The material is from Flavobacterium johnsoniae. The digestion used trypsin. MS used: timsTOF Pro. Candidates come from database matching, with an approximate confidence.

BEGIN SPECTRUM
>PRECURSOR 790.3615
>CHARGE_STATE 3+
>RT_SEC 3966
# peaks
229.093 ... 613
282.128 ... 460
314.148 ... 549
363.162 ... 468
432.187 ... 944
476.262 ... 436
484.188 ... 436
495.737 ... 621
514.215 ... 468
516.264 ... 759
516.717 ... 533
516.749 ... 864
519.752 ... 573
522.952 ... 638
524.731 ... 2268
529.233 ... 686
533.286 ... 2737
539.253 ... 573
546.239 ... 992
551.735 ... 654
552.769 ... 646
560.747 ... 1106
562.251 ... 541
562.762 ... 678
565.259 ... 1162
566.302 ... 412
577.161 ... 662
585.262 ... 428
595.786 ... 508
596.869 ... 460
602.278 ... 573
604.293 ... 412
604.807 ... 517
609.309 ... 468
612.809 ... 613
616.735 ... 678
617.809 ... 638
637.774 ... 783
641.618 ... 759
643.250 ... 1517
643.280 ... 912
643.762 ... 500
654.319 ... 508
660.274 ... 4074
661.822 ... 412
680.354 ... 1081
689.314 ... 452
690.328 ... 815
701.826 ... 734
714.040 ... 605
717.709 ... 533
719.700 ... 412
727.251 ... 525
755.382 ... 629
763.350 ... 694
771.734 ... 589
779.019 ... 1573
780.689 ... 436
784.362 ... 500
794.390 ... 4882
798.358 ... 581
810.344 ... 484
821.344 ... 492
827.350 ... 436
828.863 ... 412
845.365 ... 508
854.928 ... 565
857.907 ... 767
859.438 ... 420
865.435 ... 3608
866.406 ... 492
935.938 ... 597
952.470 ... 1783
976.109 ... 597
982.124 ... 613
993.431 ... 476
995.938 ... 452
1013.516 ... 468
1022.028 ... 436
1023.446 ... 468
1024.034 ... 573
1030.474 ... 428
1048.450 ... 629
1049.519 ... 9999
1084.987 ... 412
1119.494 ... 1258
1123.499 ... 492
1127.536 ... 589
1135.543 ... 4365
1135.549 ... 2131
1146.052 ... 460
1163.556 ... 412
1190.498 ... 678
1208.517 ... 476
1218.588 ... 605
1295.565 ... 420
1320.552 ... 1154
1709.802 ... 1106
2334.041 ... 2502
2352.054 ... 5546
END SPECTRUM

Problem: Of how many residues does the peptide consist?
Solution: It has 23 residues.

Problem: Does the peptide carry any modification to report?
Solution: The answer is no.

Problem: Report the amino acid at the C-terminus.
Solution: R = arginine.

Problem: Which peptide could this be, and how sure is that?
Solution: GPYNNNPSFGASNPSANFGGIMR (almost certain)

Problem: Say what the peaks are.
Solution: {"int(NN)": 229.093, "b4": 432.187, "y4": 476.262, "y5-NH3": 516.264, "y10-NH3 2+": 516.749, "y5": 533.286, "b5": 546.239, "b6-NH3": 643.250, "b6": 660.274, "y6": 680.354, "y15 2+": 763.350, "precursor-H2O 3+": 784.362, "y7": 794.390, "y16-NH3 2+": 798.358, "y8": 865.435, "y9": 952.470, "b10": 1048.450, "y10": 1049.519, "b11": 1119.494, "y11": 1163.556, "b13": 1320.552, "y17": 1709.802}

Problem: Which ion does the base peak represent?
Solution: Ion: y10. m/z: 1049.519. Corresponds to the last 10 residues (PSANFGGIMR), charge 1+.

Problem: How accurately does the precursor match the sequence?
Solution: The error is -1.2 ppm, given a calculated m/z of 790.3624.

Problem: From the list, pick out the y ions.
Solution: y4, y5, y6, y7, y8, y9, y10, y11, y15 and y17.